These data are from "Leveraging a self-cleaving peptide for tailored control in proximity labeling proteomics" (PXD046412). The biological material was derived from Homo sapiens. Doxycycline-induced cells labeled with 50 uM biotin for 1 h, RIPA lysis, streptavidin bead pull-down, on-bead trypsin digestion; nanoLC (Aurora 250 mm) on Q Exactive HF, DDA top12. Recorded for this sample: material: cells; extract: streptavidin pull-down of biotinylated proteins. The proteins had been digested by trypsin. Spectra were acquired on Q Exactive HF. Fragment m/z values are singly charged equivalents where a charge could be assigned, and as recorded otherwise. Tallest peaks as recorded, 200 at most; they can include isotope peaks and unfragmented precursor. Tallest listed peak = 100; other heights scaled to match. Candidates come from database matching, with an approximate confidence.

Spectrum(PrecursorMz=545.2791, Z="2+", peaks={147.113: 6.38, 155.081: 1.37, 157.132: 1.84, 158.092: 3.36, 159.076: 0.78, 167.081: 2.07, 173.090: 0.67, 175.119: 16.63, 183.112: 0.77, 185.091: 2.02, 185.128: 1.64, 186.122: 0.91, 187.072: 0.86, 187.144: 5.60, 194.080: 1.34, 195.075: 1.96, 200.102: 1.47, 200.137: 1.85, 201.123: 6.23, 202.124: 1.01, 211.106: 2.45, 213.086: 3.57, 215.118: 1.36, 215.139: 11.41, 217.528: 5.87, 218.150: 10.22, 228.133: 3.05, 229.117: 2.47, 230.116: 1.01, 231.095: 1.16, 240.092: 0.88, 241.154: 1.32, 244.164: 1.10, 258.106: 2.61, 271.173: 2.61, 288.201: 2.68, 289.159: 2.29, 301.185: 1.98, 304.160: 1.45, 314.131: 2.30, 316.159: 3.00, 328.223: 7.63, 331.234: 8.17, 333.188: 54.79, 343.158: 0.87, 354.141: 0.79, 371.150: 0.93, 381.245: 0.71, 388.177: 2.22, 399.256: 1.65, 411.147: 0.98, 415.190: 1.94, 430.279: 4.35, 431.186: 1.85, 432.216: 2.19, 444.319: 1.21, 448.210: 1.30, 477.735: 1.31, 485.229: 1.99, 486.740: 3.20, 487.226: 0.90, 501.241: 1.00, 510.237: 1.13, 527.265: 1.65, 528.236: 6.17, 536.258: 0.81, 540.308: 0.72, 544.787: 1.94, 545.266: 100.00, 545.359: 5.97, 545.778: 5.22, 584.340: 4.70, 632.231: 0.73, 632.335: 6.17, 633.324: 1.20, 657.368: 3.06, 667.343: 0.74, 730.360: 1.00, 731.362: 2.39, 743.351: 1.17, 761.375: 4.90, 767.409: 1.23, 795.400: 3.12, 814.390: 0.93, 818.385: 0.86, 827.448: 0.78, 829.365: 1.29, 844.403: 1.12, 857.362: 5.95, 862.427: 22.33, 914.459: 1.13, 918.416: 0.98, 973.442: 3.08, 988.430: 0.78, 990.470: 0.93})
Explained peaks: 175.119: y1 | 304.160: y2 | 432.216: y3 | 632.335: y5 | 761.375: y6 | 862.427: y7 | 990.470: y8 | 228.133: b2 | 158.092: y1-NH3 | 415.190: y3-NH3 | 743.351: y6-H2O | 844.403: y7-H2O | 973.442: y8-NH3 | 486.740: y8-H2O++ | 487.226: y8-NH3++ | 211.106: b2-NH3 | 528.236: b5-NH3 | 200.137: a2 | 301.185: a3
Top candidate: VQTESLQER
Estimated probability: 0.99
PTMs: none
Elemental formula: C44H76N14O18
Monoisotopic mass: 1088.5462 Da
Bonds covered: 7 of 8
Neutral mass: 1088.544 Da